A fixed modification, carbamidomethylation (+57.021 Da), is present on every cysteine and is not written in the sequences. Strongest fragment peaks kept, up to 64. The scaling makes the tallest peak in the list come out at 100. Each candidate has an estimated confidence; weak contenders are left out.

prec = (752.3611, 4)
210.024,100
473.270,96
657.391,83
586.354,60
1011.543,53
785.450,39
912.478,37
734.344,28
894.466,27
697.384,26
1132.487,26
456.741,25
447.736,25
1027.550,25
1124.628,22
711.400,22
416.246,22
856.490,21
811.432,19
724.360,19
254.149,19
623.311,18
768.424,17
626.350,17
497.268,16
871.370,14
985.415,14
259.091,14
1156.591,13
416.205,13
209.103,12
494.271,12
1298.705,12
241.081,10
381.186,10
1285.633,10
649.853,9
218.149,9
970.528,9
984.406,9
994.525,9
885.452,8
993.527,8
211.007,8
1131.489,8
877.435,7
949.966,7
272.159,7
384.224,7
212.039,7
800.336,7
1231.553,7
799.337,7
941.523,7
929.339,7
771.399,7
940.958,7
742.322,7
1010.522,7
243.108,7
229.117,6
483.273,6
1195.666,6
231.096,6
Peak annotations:
- 218.149: y2 +AK
- 416.246: y4 +PT
- 473.270: y5 +G
- 586.354: y6 +L
- 657.391: y7 +A
- 785.450: y8 +Q
- 856.490: y9 +A
- 970.528: y10 +N
- 1027.550: y11 +G
- 1156.591: y12 +E
- 1285.633: y13 +E
- 626.350: b6
- 697.384: b7 +A
- 811.432: b8 +N
- 912.478: b9 +T
- 456.741: b9(2+)
- 1011.543: b10 +V
- 1124.628: b11 +L
- 1195.666: b12 +A
- 768.424: y8-NH3
- 384.224: y8-H2O(2+)
- 1010.522: y11-NH3
- 894.466: b9-H2O
- 447.736: b9-H2O(2+)
- 993.527: b10-H2O
- 994.525: b10-NH3
- 497.268: b10-H2O(2+)
- 231.096: internal ET
- 241.081: internal EE-H2O
- 243.108: internal GNA
- 259.091: internal EE
Peptide: KSAEPLANTVLAS(ph)ETEEEGNAQALGPTAK (75%) / KSAEPLANTVLASET(ph)EEEGNAQALGPTAK (25%)
From protein: Treacle protein (Tcof1, O08784)
Residues: 157-185
Species: Mus musculus
Measured neutral mass: 3005.415 Da

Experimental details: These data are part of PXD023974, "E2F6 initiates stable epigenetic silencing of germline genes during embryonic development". Sampled organism(s): Mus musculus. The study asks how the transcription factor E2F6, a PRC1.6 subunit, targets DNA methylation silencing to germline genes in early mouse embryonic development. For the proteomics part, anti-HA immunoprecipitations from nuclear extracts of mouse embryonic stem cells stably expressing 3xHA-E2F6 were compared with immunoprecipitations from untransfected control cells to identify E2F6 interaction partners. Spectrometer: Q Exactive Plus.